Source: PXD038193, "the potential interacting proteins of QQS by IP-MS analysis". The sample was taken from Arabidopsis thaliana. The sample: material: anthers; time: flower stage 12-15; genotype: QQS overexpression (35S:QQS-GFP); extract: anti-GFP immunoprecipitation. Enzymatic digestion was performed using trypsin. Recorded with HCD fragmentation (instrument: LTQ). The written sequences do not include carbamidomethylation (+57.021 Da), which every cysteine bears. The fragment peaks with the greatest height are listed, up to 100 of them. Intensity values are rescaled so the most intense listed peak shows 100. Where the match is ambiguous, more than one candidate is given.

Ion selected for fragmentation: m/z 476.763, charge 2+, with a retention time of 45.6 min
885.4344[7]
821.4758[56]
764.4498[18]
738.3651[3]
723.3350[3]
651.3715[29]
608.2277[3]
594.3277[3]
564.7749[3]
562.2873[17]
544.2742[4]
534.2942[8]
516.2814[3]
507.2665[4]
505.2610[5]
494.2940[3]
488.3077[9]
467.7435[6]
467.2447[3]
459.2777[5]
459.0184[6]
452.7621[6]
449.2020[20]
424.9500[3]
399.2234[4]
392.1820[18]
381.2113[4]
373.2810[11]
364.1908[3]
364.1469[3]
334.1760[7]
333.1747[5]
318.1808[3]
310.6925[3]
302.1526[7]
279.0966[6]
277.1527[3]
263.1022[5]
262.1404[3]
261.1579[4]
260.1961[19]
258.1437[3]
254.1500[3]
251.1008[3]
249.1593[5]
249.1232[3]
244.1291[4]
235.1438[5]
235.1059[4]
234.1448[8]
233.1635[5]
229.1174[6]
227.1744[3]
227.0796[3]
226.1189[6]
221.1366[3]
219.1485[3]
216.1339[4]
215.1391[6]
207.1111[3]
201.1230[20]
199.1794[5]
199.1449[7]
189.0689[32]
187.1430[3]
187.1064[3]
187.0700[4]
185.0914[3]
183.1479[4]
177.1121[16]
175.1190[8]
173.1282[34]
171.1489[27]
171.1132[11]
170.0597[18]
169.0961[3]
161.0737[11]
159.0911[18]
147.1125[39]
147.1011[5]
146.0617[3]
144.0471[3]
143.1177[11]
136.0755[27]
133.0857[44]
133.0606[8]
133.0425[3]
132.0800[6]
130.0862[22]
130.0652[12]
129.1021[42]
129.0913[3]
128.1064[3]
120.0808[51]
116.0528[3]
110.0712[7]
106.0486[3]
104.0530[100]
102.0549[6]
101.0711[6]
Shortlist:
1. MGLYDIIK [98%]
Modified residues: none
Formula: C44H73N9O12S
Intensity explained: 45%
Backbone bonds with an ion: 7 of 7
What each peak is: 104.0530 (imm. M) | 129.1021 (y1-H2O) | 130.0862 (y1-NH3) | 136.0755 (imm. Y) | 147.1125 (y1) | 161.0737 (a2) | 189.0689 (b2) | 260.1961 (y2) | 302.1526 (b3) | 334.1760 (GLY internal) | 373.2810 (y3) | 392.1820 (LYD internal) | 449.2020 (GLYD internal) | 488.3077 (y4) | 505.2610 (LYDI internal) | 651.3715 (y5) | 764.4498 (y6) | 821.4758 (y7)